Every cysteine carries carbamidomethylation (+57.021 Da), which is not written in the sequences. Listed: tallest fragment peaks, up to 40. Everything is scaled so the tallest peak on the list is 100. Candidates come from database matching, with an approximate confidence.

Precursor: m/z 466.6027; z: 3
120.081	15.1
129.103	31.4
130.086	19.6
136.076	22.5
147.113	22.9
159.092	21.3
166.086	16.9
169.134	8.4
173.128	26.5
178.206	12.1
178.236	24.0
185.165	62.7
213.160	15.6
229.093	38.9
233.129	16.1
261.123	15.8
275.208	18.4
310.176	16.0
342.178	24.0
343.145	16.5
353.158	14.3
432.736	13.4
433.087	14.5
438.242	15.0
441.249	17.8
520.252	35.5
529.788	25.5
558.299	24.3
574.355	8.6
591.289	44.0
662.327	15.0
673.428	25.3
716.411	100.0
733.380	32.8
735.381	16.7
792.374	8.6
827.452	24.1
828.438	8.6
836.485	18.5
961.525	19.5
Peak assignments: 129.103 [y1-H2O] | 130.086 [y1-NH3] | 147.113 [y1] | 185.165 [a2] | 213.160 [b2] | 275.208 [y2] | 310.176 [b3-NH3] | 342.178 [internal NNI] | 343.145 [internal PNM] | 441.249 [b4] | 716.411 [y6] | 827.452 [y7-NH3]
Best match: LVNNIQPNMVKK
Reliability: very likely, 90%
Formula: C61H108N18O17S
Bond coverage: 5 of 11
Order taken from the database: L1-V2, I5-Q6, P7-V10

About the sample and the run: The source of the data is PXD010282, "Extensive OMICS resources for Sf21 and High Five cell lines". Species in the dataset: Spodoptera frugiperda and Trichoplusia ni. Sample conditions: strain: High Five; material: cells; extract: tryptic peptides, high pH reversed-phase prefractionated; method: MaxQuant Andromeda peak list, HCD FTMS. Proteins were digested with trypsin. Fragments with a clear isotope pattern were recalculated as singly charged ions.